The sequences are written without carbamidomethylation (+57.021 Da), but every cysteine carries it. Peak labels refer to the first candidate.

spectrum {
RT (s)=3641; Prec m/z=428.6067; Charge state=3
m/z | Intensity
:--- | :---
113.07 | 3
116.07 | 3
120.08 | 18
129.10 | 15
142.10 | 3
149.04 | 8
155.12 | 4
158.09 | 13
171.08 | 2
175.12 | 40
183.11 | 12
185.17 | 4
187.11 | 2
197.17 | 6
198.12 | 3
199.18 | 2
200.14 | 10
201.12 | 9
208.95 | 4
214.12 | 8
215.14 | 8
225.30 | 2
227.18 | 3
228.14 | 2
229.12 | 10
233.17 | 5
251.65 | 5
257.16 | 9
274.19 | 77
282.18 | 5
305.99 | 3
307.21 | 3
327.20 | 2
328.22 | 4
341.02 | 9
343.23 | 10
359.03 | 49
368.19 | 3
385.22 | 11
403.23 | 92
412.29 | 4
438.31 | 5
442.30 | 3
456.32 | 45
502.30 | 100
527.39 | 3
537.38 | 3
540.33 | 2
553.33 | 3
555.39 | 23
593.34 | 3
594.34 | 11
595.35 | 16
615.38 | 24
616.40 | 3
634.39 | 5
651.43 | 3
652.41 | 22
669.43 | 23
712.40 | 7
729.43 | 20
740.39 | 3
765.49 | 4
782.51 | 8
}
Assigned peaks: 175.12 y1 +R, 274.19 y2 +V, 403.23 y3 +E, 502.30 y4 +V, 251.65 y4(2+), 615.38 y5 +I, 729.43 y6 +N, 343.23 b3 +KTI, 456.32 b4 +I, 555.39 b5 +V, 669.43 b6 +N, 782.51 b7 +I, 158.09 y1-NH3, 257.16 y2-NH3, 385.22 y3-H2O, 712.40 y6-NH3, 438.31 b4-H2O, 537.38 b5-H2O, 651.43 b6-H2O, 652.41 b6-NH3, 765.49 b7-NH3, 527.39 a5, 199.18 II-CO internal, 200.14 NI-CO internal, 201.12 VE-CO internal, 214.12 VN internal, 215.14 TI internal, 227.18 II internal, 228.14 NI internal, 229.12 VE internal, 327.20 IVN internal, 328.22 TII internal
Match: KTIIVNIVEVR (firm, 99%)
PTMs: none
Chemical formula: C58H106N16O16
Theoretical neutral mass: 1282.7973 Da
Precursor mass error: +0.8 ppm
Backbone bonds with an ion: 8 of 10
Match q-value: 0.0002

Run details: Biological source: Clostridioides difficile 630. The sample: strain: 630; material: spores; extract: total spore proteins, urea 8 M. enzyme=trypsin. MS instrument: Q Exactive HF | fragmentation: HCD.